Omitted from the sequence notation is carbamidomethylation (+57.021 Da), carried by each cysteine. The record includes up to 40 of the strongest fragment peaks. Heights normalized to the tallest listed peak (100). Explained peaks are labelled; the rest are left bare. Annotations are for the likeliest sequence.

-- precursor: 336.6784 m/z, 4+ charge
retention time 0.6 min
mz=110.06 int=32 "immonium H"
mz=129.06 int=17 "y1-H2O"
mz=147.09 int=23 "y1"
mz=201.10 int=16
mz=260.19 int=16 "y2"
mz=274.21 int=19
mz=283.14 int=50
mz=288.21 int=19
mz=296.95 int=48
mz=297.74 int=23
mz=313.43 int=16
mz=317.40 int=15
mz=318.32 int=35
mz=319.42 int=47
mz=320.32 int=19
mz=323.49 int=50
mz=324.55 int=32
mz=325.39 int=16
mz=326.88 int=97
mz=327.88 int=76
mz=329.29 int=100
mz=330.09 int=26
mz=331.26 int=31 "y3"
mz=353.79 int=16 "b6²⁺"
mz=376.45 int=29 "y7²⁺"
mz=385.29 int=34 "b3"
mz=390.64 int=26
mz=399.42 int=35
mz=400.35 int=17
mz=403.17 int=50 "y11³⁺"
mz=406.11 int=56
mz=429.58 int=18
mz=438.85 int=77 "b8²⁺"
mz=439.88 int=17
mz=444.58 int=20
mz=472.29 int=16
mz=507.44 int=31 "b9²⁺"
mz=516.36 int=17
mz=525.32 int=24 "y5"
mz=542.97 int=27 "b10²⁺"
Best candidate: HSCAHLLGHAIK
Confidence in the match: 99%
Not ruled out: none close
Mass error: -6.2 ppm | Bond coverage: 9 of 11 | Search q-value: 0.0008 | Neutral mass: 1342.684 Da

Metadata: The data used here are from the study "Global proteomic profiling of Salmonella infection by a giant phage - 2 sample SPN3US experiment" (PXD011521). Protein cleavage by trypsin. Measured on LTQ Orbitrap Velos. Fragments were measured at unit resolution, so match them within 0.5 m/z.